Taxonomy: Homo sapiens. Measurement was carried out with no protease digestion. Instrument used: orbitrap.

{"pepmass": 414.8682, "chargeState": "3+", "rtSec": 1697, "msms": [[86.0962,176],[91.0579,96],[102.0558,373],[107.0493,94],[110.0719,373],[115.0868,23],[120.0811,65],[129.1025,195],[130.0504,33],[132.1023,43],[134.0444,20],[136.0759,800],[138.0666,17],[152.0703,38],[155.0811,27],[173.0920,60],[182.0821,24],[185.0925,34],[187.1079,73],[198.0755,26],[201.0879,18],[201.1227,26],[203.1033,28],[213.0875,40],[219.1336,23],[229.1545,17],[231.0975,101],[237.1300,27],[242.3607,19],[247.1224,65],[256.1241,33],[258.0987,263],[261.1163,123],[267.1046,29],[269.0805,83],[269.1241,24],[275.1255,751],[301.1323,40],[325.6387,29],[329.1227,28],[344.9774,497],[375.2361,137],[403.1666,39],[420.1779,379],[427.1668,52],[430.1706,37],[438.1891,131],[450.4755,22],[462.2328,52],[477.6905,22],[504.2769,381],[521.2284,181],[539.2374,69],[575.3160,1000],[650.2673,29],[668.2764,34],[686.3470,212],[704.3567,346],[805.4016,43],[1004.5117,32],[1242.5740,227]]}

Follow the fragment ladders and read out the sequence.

The precursor sits at m/z 414.8682 with charge 3+, so the neutral mass is 1241.583 Da.

From the C-terminus, the y series, with water plus one proton (19.018) as its origin:
y1 132.1023: +113.0845 = L/I
y2 219.1336: +87.0313 = S
y3 375.2361: +156.1025 = R
y4 504.2769: +129.0408 = E
y5 575.3160: +71.0391 = A
y6 704.3567: +129.0407 = E
y7 805.4016: +101.0449 = T
From the final y ion to the full peptide (MH+): 437.19 = an open gap

b ladder, read from the N-terminal end, beginning with a proton (1.007):
b2 275.1255: +274.1182 = a gap consistent with H + H
b3 438.1891: +163.0636 = Y
b4 539.2374: +101.0483 = T
b5 668.2764: +129.0390 = E

Combined: <gap 274.1182>YTEAERSL. These steps give only the mass of each gap. I and L are not distinguished.

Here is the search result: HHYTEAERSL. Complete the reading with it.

The gap of 274.1182 is HH, calculated 274.118.
Its calculated mass is 1241.579 Da, and the precursor gives 1241.583.

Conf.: very strong
Peaks accounted for:
y5	575.3160
imm Y	136.0759
b2	275.1255
y4	504.2769
b3-H2O	420.1779
imm E	102.0558
imm H	110.0719
y6	704.3567
y6-H2O	686.3470
b4-H2O	521.2284
imm L/I	86.0962
y3	375.2361
b3	438.1891
b4-H2O++	261.1163
int(TE)	231.0975
b4	539.2374
int(EA-CO)	173.0920
y1	132.1023
y7	805.4016
int(TE-H2O)	213.0875
int(HY)	301.1323
b5	668.2764
b5-H2O++	325.6387
b5-H2O	650.2673
int(TE-CO)	203.1033
y2-H2O	201.1227
y2	219.1336
int(EA)	201.0879
b2++	138.0666